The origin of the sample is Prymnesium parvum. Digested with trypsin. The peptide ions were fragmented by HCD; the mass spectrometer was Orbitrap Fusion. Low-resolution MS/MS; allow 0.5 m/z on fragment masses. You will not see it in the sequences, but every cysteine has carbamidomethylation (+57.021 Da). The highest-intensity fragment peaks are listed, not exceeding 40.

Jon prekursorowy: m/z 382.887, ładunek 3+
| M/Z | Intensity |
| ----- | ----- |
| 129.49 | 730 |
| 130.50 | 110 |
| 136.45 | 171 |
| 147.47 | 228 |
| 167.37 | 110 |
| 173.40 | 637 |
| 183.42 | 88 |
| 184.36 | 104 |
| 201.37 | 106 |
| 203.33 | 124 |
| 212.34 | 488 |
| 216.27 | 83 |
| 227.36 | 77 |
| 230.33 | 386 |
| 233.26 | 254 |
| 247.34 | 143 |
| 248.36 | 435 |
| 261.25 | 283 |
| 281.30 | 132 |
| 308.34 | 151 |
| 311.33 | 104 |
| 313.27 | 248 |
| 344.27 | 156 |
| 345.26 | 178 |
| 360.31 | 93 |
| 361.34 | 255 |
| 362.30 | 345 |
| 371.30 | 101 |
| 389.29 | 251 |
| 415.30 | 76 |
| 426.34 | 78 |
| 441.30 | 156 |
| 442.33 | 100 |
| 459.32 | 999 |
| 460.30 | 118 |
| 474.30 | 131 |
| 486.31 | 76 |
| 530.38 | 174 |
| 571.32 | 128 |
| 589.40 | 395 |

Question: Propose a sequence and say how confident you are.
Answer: SLKPYVPNTK
Confidence: confident, 99%

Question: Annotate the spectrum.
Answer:
m/z 248.36: y2
m/z 362.30: y3
m/z 459.32: y4
m/z 361.34: y6 2+
m/z 530.38: y9 2+
m/z 426.34: b4
m/z 589.40: b5
m/z 344.27: y3-H2O
m/z 311.33: b3-H2O
m/z 441.30: y4-H2O or b8-H2O 2+
m/z 460.30: y4 iso1

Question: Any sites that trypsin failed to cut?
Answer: None.